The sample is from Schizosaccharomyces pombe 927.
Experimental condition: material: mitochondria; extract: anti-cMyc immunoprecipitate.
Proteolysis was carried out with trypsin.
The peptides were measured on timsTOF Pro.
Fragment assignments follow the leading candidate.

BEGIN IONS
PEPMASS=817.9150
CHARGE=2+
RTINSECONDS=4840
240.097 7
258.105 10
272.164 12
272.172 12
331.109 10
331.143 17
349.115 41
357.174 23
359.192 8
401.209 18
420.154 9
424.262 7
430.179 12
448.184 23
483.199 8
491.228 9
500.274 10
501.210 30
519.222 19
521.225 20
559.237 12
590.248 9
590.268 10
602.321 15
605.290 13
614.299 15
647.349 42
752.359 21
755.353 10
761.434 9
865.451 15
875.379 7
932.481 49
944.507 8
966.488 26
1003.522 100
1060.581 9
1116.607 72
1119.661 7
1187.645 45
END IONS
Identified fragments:
| m/z | ion |
|---|---|
| 272.172 | y2 +PR |
| 401.209 | y3 +E |
| 500.274 | y4 +V |
| 647.349 | y5 +F |
| 932.481 | y8 +DGL |
| 1003.522 | y9 +A |
| 1116.607 | y10 +I |
| 1187.645 | y11 +A |
| 349.115 | b3 +STC[+57.0215] |
| 448.184 | b4 +V |
| 519.222 | b5 +A |
| 875.379 | b9 |
| 331.109 | b3-H2O |
| 430.179 | b4-H2O |
| 501.210 | b5-H2O |
| 614.299 | b6-H2O |
| 491.228 | a5 |
| 331.143 | int C[+57.0215]VA |
| 357.174 | int IADG |
Best hit: STC[+57.0215]VAIADGLFVEPR
Assignment confidence: 0.99
Next best: none close
PTMs: carbamidomethylation on C3
Protein's organism: Schizosaccharomyces pombe
Neutral mass: 1633.815 Da
Residues whose order the peaks leave open: S1-C3, D8-G9, P14-R15